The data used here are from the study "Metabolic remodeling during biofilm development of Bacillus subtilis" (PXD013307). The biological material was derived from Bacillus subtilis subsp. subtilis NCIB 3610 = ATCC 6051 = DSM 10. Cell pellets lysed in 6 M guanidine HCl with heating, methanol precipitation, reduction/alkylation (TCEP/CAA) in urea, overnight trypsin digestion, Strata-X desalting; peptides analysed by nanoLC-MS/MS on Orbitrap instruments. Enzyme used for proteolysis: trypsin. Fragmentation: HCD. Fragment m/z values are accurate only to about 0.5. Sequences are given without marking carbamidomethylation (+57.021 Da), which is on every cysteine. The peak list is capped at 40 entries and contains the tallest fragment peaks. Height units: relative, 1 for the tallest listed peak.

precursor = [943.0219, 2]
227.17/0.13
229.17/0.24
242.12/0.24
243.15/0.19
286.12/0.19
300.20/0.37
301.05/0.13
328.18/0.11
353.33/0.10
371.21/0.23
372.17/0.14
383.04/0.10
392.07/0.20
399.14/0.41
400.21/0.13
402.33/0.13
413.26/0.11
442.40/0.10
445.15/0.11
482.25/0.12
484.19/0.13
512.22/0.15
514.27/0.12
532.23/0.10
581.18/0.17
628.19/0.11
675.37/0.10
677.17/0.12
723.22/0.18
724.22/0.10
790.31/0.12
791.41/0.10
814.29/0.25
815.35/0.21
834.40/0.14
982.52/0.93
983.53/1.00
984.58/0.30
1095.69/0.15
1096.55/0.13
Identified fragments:
402.33  y4
814.29  y8
982.52  y10 +PA
1095.69  y11 +L
229.17  b2 +LD
300.20  b3 +A
399.14  b4 +V
512.22  b5 +L
790.31  b7 +DY
242.12  y2-H2O
371.21  a4
484.19  a5 or y5-NH3
400.21  b4 isotope
1096.55  y11 isotope
Rank 1: LDAVLDYLPAPTDVAAIK
Assignment confidence: highly likely
Modified residues: none
Molecular formula: C87H141N19O27
Calculated mass: 1884.0244 Da
Explained intensity: 45%
Cleavages seen: 8 of 17
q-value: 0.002
Source protein: Elongation factor G (fusA, P80868)
Location: 271-288
Protein's organism: Bacillus subtilis
Precursor neutral mass: 1884.029 Da
Stretches of unproven order: L1-D2, D6-Y7, P9-A10, P11-V14, A15-K18